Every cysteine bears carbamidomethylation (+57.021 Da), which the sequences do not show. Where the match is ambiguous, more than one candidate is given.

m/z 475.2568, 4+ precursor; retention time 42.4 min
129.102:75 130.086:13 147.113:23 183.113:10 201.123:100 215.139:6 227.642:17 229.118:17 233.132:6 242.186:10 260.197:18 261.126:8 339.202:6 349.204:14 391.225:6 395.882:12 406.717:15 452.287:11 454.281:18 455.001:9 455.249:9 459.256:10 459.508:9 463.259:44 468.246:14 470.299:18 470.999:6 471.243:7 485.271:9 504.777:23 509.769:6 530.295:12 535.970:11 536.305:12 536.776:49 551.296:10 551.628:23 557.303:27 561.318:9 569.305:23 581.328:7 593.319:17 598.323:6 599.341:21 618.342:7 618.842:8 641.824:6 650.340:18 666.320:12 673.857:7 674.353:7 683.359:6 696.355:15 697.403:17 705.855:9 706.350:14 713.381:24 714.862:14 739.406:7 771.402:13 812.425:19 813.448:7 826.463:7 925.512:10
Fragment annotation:
* 129.102 = y(1)-H2O+
* 130.086 = y(1)-NH3+
* 147.113 = y(1)+
* 201.123 = a(2)+
* 227.642 = y(4)++
* 229.118 = b(2)+
* 233.132 = int LM(+15.99)-CO
* 242.186 = y(2)-H2O+
* 260.197 = y(2)+
* 261.126 = int LM(+15.99)
* 339.202 = b(3)-H2O+
* 349.204 = y(6)++
* 395.882 = y(10)+++
* 406.717 = y(7)++
* 452.287 = b(4)-H2O+
* 454.281 = y(4)+
* 459.256 = precursor-CH4SO++++
* 459.508 = precursor-CH4SO++++ M+1
* 463.259 = y(8)++
* 470.299 = b(4)+
* 470.999 = precursor-NH3++++
* 485.271 = int KLEN
* 504.777 = y(9)-CH4SO++
* 536.776 = y(9)++
* 551.296 = y(5)-H2O+
* 557.303 = y(14)+++
* 561.318 = y(10)-CH4SO++
* 569.305 = y(5)+
* 581.328 = b(5)-H2O+
* 593.319 = y(10)++
* 599.341 = b(5)+
* 618.342 = y(11)-CH4SO++
* 618.842 = y(11)-CH4SO++ M+1
* 641.824 = y(11)-NH3++
* 650.340 = y(11)++
* 696.355 = b(6)-NH3+
* 697.403 = y(6)+
* 705.855 = y(12)-H2O++
* 706.350 = y(12)-NH3++
* 713.381 = b(6)+
* 714.862 = y(12)++
* 739.406 = y(13)-CH4SO++
* 771.402 = y(13)++
* 812.425 = y(7)+
* 826.463 = b(7)+
* 925.512 = y(8)+
What it could be:
  DIKLENLM(+15.99)LDKDGHIK: tentative
  DLKLENLM(+15.99)LDKDGHIK: tentative
Mass alone cannot separate the I and L versions.

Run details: The sample comes from Homo sapiens. The protein sample was treated with trypsin for digestion. The spectra were recorded with HCD fragmentation.